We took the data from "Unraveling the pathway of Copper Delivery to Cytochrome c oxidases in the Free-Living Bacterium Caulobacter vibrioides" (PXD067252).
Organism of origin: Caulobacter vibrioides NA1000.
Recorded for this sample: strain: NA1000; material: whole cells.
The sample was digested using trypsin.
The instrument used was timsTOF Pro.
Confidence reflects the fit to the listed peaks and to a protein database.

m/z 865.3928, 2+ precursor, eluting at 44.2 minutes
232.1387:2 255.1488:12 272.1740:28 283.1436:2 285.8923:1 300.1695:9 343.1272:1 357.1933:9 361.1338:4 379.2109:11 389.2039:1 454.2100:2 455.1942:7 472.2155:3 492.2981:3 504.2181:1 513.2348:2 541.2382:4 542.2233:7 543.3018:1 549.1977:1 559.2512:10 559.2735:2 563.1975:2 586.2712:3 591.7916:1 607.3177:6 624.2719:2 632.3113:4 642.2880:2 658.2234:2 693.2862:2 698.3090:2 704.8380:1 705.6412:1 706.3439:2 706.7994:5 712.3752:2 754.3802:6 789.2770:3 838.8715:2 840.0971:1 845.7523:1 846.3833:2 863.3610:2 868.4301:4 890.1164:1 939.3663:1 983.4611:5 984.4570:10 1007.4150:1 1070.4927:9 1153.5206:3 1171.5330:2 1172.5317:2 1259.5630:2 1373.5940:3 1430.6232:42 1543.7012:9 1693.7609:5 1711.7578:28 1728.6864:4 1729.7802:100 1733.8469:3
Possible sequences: {"WLGN[Deamidated]STSDNFDLFGR": "very likely"}
Elemental formula: C77H108N20O26
Theoretical neutral mass: 1728.7744 Da
Mass error: -1.9 ppm
Share of listed intensity explained: 72%
Backbone bonds with an ion: 13 of 14
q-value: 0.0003
From protein: TonB-dependent outer membrane receptor ChvT (chvT, A0A0H3CCA6)
Protein positions: 1069-1083
Organism: Caulobacter vibrioides
Annotated peaks: 232.1387 [y2], 272.1740 [a2], 300.1695 [b2], 357.1933 [b3], 361.1338 [int(GN[Deamidated]ST)], 379.2109 [y3], 454.2100 [b4-H2O], 455.1942 [b4-NH3], 472.2155 [b4], 492.2981 [y4], 541.2382 [b5-H2O], 542.2233 [b5-NH3], 559.2512 [b5], 586.2712 [y10++], 607.3177 [y5], 642.2880 [b6-H2O], 706.7994 [y13-H2O++], 754.3802 [y6], 868.4301 [y7], 983.4611 [y8], 1070.4927 [y9], 1153.5206 [y10-H2O], 1171.5330 [y10], 1172.5317 [y10 iso1], 1373.5940 [y12], 1430.6232 [y13], 1543.7012 [y14], 1729.7802 [prec]